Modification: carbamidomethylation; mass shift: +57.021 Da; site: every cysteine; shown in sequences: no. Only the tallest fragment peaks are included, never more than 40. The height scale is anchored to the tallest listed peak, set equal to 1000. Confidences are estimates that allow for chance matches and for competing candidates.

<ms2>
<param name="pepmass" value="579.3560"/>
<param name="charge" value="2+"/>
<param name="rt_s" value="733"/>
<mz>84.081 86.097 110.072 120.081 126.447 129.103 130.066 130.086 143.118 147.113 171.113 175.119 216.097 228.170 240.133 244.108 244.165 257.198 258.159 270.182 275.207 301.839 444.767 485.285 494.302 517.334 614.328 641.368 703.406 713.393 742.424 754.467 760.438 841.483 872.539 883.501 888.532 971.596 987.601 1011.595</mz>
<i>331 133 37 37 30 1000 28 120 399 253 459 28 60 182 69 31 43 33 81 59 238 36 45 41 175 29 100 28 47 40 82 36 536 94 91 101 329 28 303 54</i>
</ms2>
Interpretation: AVVKGWLEKK
How sure: near certain
Modified residues: none; Formula: C55H92N14O13; Theoretical neutral mass: 1156.6968 Da; Precursor error: +0.5 ppm; Explained intensity: 86%; Bonds covered: 8 of 9; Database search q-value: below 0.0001; Organism: Sordaria macrospora; Precursor neutral mass: 1156.697 Da; Residues the ladder does not order: A1-V2
Ions assigned: 84.081 imm K-NH3; 86.097 imm L/I; 129.103 y1-H2O+; 130.086 y1-NH3+; 143.118 a2+; 147.113 y1+; 171.113 b2+; 228.170 int(VK); 244.108 int(GW); 257.198 y2-H2O+; 270.182 b3+; 275.207 y2+; 444.767 y7++; 485.285 int(KGWL); 494.302 y8++; 517.334 y4+; 641.368 b6+; 703.406 y5+; 742.424 y6-H2O+; 754.467 b7+; 760.438 y6+; 883.501 b8+; 888.532 y7+; 987.601 y8+; 1011.595 b9+

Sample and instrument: The specimen is from Sordaria macrospora. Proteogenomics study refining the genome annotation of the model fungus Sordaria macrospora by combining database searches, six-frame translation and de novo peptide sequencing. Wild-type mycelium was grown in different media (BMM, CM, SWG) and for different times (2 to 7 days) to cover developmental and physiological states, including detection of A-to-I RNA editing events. Sample details: strain: R19027 (wild type); genotype: wild type; genome: PRJNA391581; material: mycelium; time: 7 days; medium: BMM liquid medium; method: trypsin digestion, pH 8. Proteolysis: trypsin.